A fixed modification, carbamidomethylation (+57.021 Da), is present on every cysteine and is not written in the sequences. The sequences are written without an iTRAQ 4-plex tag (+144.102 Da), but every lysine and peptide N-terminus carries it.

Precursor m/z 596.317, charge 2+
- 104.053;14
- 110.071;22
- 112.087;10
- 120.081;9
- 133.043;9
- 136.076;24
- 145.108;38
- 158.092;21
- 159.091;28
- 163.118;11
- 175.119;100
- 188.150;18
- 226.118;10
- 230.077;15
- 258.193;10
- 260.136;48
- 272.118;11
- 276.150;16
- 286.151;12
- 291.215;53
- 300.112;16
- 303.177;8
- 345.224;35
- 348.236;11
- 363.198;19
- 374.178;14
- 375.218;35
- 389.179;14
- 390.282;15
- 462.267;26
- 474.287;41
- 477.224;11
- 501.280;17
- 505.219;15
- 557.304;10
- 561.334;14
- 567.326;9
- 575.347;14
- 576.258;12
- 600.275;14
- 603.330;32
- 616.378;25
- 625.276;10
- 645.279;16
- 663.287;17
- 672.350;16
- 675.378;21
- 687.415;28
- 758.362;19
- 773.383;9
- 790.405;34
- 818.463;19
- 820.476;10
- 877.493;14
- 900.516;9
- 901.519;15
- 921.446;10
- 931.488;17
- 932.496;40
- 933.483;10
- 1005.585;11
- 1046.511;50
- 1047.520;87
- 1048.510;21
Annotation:
175.119 → y1 +R
303.177 → y2 +Q
616.378 → y5 +SLI
687.415 → y6 +A
932.496 → y8 +NM
260.136 → b1 +D
374.178 → b2 +N
505.219 → b3 +M
576.258 → b4 +A
663.287 → b5 +S
158.092 → y1-NH3
286.151 → y2-NH3
645.279 → b5-H2O
758.362 → b6-H2O
477.224 → a3
104.053 → immonium M
112.087 → immonium R-NH3
145.108 → cleaved tag
Shortlist:
  DNMASLIQR (very high)
Modified residues: only the fixed ones; Elemental formula: C46[13C]3H86N15[15N]O16S; Intensity explained: 33%; Bond coverage: 7 of 8; Source protein: 2-aminoethanethiol dioxygenase (Ado, Q6PDY2); Protein positions: 4-12; Residues whose order the peaks leave open: none

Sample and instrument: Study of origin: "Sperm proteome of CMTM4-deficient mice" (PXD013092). Sample from Mus musculus. The proteins had been digested by trypsin. MS instrument: Q Exactive.